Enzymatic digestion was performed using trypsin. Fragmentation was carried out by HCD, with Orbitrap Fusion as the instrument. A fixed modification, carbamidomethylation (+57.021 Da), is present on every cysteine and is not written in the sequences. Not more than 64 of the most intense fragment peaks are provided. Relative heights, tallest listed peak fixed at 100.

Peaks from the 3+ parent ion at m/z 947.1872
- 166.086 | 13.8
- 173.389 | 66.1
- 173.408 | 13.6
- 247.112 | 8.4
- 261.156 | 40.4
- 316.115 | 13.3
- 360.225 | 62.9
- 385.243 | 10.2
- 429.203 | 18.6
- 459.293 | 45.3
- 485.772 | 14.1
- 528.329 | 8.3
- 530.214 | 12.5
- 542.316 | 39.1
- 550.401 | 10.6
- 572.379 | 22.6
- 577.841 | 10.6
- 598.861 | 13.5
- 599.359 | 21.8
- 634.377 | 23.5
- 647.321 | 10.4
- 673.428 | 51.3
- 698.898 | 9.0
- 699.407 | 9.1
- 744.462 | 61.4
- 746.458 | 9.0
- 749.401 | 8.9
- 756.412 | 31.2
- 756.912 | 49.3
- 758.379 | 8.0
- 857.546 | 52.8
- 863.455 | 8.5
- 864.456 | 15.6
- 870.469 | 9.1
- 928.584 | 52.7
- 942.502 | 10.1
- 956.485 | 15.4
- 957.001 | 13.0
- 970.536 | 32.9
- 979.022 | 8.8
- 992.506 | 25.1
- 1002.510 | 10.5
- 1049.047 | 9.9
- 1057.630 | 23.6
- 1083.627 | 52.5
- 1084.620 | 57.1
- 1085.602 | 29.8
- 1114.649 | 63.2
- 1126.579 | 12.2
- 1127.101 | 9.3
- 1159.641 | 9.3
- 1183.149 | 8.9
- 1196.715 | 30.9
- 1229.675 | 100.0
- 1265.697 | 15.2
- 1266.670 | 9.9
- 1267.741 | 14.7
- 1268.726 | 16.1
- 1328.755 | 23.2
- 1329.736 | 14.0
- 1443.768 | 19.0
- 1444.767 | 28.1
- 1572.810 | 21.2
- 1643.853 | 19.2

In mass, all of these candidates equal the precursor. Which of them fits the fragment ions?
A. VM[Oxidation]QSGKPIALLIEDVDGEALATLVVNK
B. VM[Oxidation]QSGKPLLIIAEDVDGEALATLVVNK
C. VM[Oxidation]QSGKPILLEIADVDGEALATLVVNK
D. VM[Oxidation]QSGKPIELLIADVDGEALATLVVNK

VM[Oxidation]QSGKPLLIIAEDVDGEALATLVVNK, choice B. Matching the b and y ions to the spectrum gives 23 for A, 29 for B, 23 for C and 19 for D.

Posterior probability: 99%
Labelled peaks: 247.112 is b2, 261.156 is y2, 316.115 is AED internal, 360.225 is y3, 385.243 is ATLV internal, 459.293 is y4, 485.772 is b9++, 542.316 is b10++, 550.401 is PLLII internal, 572.379 is y5, 598.861 is b11++, 634.377 is b12++, 647.321 is b6, 673.428 is y6, 698.898 is b13++, 744.462 is y7, 756.412 is b14++, 756.912 is b14++ isotope, 857.546 is y8, 863.455 is b16++, 928.584 is y9, 956.485 is b18++, 970.536 is b9, 1057.630 is y10, 1083.627 is b10, 1114.649 is y11, 1196.715 is b11, 1229.675 is y12, 1267.741 is b12, 1328.755 is y13, 1443.768 is y14, 1444.767 is y14 isotope, 1572.810 is y15, 1643.853 is y16